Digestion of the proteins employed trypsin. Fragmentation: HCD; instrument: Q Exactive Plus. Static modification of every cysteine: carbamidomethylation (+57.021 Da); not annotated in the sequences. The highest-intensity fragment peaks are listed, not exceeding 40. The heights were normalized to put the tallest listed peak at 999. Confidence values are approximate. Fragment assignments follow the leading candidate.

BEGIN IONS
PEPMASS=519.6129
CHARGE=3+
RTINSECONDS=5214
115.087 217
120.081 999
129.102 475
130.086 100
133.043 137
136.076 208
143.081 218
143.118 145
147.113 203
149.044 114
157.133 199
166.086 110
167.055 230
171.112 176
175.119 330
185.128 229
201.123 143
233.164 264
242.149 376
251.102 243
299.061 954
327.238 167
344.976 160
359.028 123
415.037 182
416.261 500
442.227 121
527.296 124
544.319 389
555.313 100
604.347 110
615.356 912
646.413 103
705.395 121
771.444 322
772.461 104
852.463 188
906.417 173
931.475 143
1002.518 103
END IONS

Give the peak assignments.
y1: 175.119
y4: 416.261
y5: 544.319
y6: 615.356
y8: 771.444
y9: 931.475
y10: 1002.518
b2: 143.081
b5: 442.227
b6: 555.313
y5-NH3: 527.296
a2: 115.087
int(GAL): 242.149
Imm-C(cam): 133.043

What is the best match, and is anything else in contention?
AAQ[Deamidated]GLLACGVAQGALR
Estimated probability: 0.95